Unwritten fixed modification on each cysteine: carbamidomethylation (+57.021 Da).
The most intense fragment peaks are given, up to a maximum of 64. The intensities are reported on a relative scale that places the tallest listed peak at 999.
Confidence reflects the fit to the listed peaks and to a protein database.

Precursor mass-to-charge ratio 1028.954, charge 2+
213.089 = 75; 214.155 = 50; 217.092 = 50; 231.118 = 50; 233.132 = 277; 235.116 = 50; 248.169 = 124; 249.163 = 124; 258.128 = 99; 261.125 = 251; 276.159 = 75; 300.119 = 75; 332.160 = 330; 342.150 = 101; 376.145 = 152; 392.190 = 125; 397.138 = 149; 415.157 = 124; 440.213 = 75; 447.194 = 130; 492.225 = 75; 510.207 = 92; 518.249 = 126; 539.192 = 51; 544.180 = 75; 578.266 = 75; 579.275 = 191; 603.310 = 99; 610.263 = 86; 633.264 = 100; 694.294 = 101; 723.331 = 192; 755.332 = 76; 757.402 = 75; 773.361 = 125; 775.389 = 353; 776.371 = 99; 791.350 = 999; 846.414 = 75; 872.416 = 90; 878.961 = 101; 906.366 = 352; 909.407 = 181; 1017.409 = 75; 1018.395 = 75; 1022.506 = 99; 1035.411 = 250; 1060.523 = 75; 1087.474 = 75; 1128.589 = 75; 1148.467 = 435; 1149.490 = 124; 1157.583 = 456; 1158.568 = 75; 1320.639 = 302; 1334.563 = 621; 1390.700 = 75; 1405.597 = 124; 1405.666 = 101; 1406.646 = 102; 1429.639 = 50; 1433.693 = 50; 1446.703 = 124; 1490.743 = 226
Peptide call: IYDPYAWLEDPDSDETK 99%
Elemental formula: C93H129N19O34; Monoisotopic mass: 2055.8949 Da; Matched intensity: 37%; Measured neutral mass: 2055.893 Da; Residues the ladder does not order: I1-Y5, D12-S13, D14-K17
Peak annotations:
a2 249.163
internal PDS 300.119
internal PYA 332.160
y4 492.225
y6 694.294
b6 723.331
y7 791.350
y8 906.366
b7 909.407
y9-H2O 1017.409
y9-NH3 1018.395
b8 1022.506
y9 1035.411
y11 1334.563
y12 1405.597

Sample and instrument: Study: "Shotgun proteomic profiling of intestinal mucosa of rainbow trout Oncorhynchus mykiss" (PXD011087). The sample was sourced from Oncorhynchus mykiss. Recorded for this sample: material: posterior intestinal mucosa; treatment: Yersinia ruckeri biotype 2 (A7959-11) bath exposure; time: 3 days post exposure; extract: FASP tryptic digest. The sample was digested using trypsin. The instrument used was TripleTOF 5600.